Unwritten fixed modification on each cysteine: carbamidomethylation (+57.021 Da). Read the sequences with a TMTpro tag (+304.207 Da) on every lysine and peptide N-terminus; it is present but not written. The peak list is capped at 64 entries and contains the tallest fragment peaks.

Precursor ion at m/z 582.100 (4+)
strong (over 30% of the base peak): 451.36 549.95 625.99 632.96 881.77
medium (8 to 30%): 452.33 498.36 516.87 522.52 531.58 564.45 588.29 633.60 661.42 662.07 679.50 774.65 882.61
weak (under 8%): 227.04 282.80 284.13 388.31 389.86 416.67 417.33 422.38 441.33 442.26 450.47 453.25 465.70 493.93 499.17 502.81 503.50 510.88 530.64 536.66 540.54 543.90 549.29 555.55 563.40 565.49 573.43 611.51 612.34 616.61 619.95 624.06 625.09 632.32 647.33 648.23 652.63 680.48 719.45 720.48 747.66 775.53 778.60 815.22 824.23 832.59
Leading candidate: LEGDLKGPEVDIK
Certainty: good
Other candidates: none found
Modifications: only the fixed ones
Calculated monoisotopic mass: 2324.3773 Da
Cleavages seen: 8 of 12
Protein's organism: Homo sapiens
Order taken from the database: L1-D4, P8-E9
What each peak is:
451.36 y1+
452.33 y1+ isotope
502.81 y6++
522.52 y7-H2O++
531.58 y7++
564.45 y2+
565.49 y2+ isotope
632.96 b6++
661.42 b7++ or y3-H2O+
679.50 y3+
680.48 y3+ isotope
719.45 b4+
720.48 b4+ isotope
747.66 y8++
774.65 b9++
778.60 y4+
824.23 b10++
832.59 b5+
881.77 b11++

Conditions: The biological material was derived from Homo sapiens. The sample: strain: HEK293A; material: cells; extract: streptavidin pulldown of biotinylated proteins; multiplexed conditions: Galphaq(Q209L)-TurboID, Galphaq(wild type)-TurboID, TurboID-CaaX control. Proteins were proteolysed with trypsin. Measured on Orbitrap Fusion (CID). MS2 resolution: low (0.5 m/z tolerance).